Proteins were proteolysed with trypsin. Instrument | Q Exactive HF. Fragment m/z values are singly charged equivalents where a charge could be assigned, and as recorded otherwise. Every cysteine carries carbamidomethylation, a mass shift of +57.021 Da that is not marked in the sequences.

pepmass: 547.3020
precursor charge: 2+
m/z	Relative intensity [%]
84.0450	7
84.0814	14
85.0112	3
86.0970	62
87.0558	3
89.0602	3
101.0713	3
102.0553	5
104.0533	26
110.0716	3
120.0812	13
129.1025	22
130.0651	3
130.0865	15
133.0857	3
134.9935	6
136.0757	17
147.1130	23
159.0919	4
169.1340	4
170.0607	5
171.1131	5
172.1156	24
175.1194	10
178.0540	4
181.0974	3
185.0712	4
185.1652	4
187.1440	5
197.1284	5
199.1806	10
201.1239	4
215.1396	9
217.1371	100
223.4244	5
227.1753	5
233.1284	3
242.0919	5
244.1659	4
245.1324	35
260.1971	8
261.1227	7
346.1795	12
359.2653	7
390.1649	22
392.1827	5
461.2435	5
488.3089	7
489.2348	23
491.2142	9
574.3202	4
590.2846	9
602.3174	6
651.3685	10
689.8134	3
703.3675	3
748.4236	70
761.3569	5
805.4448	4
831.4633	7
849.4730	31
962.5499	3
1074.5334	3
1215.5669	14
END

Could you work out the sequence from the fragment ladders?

The precursor ion (m/z 547.3020, charge 2+) has a neutral mass of 1092.589 Da.

y series from the C-terminal end, starting value H2O + H+ (19.018):
y1 147.1130: +128.0952 = K
y2 260.1971: +113.0841 = L/I
y3 359.2653: +99.0682 = V
y4 488.3089: +129.0436 = E
y5 651.3685: +163.0596 = Y
y6 748.4236: +97.0551 = P
y7 849.4730: +101.0494 = T
y8 962.5499: +113.0769 = L/I
Final y -> MH+: 131.05 = M

b series, read from the N-terminus, starting from a proton (1.007):
b2 245.1324: +244.1251 = maybe F + P, or L/I + M; order not shown
b3 346.1795: +101.0471 = T

The assignment is MLTPYEVLK, and calculation gives its mass as 1092.589 Da. The steps do not tell L from I, so the letters chosen there are not shown by the ladders.

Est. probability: 99%
Peak labels:
immonium E-H2O: 84.0450
immonium K-NH3: 84.0814
immonium L/I: 86.0970
immonium E: 102.0553
immonium M: 104.0533
y1-H2O: 129.1025
y1-NH3: 130.0865
immonium Y: 136.0757
y1: 147.1130
internal LT-CO: 187.1440
internal LT-H2O: 197.1284
internal LT: 215.1396
a2: 217.1371
internal PY-CO: 233.1284
b2: 245.1324
y2: 260.1971
internal PY: 261.1227
b3: 346.1795
y3: 359.2653
internal PYE: 390.1649
internal YEV: 392.1827
y4: 488.3089
internal PYEV: 489.2348
internal TPYE: 491.2142
internal PYEVL: 602.3174
y5: 651.3685
y6: 748.4236
y7-H2O: 831.4633
y7: 849.4730
y8: 962.5499